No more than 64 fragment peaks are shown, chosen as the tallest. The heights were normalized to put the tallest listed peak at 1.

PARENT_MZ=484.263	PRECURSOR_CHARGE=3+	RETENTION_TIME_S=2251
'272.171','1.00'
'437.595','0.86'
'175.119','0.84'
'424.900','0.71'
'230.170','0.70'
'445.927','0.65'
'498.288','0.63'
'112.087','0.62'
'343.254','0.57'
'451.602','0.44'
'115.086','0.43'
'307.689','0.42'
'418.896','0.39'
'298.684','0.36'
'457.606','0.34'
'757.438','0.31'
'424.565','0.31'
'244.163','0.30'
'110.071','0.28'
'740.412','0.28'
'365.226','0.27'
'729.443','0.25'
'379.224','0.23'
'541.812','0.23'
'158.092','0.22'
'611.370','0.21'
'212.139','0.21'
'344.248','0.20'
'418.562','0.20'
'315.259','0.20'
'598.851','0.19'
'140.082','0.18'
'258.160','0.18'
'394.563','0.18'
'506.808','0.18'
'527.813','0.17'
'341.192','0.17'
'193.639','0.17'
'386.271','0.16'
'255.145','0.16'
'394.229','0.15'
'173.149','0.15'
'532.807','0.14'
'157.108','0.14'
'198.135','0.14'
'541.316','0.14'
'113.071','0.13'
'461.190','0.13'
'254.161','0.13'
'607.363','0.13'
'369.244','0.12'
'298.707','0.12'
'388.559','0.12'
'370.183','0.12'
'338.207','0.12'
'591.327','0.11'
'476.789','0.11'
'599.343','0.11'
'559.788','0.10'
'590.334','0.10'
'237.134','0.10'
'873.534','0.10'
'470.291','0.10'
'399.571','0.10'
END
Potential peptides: {"[+229.1629]-RELEVRS[+79.9663]PR": "confident, 99%"}
Mods: a TMT 6/10/11-plex tag on the N-terminus and phosphorylation on S7 | Theoretical neutral mass: 1449.7656 Da | Bonds covered: 6 of 8 | Protein match: Dolichol-phosphate mannosyltransferase subunit 1 (DPM1, O60762) | Residues: 15-23 | Precursor neutral mass: 1449.767 Da | Order not fixed by the main ion series: L3-E4, V5-R6
Interpreted peaks:
m/z 175.119: y1 +R
m/z 272.171: y2 +P
m/z 386.271: b1 +[+229.1629]-R
m/z 193.639: b1 2+
m/z 258.160: b2 2+ +E
m/z 757.438: b4 +LE
m/z 379.224: b4 2+
m/z 506.808: b6 2+ +VR
m/z 157.108: y1-H2O
m/z 158.092: y1-NH3
m/z 254.161: y2-H2O
m/z 255.145: y2-NH3
m/z 341.192: y3-H3PO4
m/z 298.684: y5-H3PO4 2+
m/z 498.288: b2-NH3
m/z 611.370: b3-NH3
m/z 740.412: b4-NH3
m/z 541.316: b7-H3PO4 2+
m/z 729.443: a4
m/z 451.602: prec-H3PO4 3+
m/z 112.087: immonium R-NH3
m/z 230.170: tag ion

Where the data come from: The sample derives from Homo sapiens. Recorded for this sample: strain: HuCCT1; material: biliary tract cancer cells; extract: IMAC phosphopeptide enrichment. Cleaved with trypsin. Instrument: Q Exactive.